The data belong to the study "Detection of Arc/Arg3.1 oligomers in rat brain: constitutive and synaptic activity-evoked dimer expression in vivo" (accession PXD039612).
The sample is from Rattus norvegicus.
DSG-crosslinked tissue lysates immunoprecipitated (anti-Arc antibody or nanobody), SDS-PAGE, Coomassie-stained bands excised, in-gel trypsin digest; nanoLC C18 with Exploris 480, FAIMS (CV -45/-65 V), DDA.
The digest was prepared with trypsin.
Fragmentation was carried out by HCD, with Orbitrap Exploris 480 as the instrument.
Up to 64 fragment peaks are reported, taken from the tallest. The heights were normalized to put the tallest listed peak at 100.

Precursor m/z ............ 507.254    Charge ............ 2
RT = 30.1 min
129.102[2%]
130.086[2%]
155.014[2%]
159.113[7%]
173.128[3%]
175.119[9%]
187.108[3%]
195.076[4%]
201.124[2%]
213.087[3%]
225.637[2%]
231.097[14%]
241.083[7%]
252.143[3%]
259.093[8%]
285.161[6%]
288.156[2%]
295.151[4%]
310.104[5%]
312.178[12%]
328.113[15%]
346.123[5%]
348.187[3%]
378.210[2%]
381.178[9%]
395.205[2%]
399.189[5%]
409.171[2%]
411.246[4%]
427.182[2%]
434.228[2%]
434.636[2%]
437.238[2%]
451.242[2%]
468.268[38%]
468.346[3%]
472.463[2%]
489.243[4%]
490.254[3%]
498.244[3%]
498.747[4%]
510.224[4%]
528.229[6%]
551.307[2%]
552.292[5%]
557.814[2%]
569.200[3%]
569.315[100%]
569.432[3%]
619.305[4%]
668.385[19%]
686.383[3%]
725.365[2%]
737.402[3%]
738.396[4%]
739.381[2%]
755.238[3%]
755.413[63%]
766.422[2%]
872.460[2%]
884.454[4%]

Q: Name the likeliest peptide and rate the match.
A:
1) EESVTGVHR	99%

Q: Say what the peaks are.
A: {"int. SV-CO": 159.113, "int. VT-CO": 173.128, "y1": 175.119, "int. SV": 187.108, "int. VT": 201.124, "a2": 231.097, "b2-H2O": 241.083, "b2": 259.093, "y5^2+": 285.161, "int. SVT": 288.156, "y2-NH3": 295.151, "y2": 312.178, "b3-H2O": 328.113, "b3": 346.123, "y7^2+": 378.210, "int. TGVH": 395.205, "y3": 411.246, "b4-H2O": 427.182, "y4-NH3": 451.242, "y4": 468.268, "precursor-H2O^2+": 498.244, "precursor-NH3^2+": 498.747, "b5-H2O": 528.229, "y5-H2O": 551.307, "y5-NH3": 552.292, "y5": 569.315, "y6": 668.385, "y7-H2O": 737.402, "y7-NH3": 738.396, "y7": 755.413, "y8": 884.454}